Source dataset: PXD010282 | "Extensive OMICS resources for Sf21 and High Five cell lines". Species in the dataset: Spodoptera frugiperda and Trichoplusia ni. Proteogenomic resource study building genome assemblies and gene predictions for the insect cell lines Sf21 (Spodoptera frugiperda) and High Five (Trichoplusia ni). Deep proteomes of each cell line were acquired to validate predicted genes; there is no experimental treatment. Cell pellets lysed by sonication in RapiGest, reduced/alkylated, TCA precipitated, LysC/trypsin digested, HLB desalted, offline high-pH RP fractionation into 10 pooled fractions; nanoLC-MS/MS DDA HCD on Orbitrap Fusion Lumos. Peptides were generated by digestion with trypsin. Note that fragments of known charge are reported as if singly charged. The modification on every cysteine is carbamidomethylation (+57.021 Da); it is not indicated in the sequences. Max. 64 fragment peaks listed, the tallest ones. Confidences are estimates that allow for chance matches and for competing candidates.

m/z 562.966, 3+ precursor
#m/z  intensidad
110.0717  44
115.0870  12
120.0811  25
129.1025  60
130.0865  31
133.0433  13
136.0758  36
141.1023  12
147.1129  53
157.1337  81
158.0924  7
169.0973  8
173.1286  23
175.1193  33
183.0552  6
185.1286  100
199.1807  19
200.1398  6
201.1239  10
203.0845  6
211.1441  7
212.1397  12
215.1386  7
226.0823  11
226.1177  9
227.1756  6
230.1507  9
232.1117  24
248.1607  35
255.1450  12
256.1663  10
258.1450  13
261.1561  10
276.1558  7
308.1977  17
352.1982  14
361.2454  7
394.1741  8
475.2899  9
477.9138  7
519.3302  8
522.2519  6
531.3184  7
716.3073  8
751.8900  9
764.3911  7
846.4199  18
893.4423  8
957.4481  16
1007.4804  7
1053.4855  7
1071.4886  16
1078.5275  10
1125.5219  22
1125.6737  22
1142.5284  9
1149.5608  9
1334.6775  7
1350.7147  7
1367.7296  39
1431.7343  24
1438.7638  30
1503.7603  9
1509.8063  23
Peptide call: LAAPARDEM[Oxidation]IQNITK, probability 99%
Modified residues: oxidation on M9
Molecular formula: C71H123N21O24S
Theoretical neutral mass: 1685.8771 Da
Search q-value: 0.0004
Protein's organism: Spodoptera frugiperda
Neutral mass: 1685.876 Da
Peak labels:
147.11: y(1)
248.16: y(2)
361.25: y(3)
475.29: y(4)
1334.68: y(11)
1431.73: y(12)
477.91: y(12) 3+
751.89: y(13) 2+
185.13: b(2)
256.17: b(3)
129.10: y(1)-H2O
130.09: y(1)-NH3
230.15: y(2)-H2O
1367.73: y(12)-CH4SO
1438.76: y(13)-CH4SO
1509.81: y(14)-CH4SO
157.13: a(2)
716.31: internal PARDEM[Oxidation]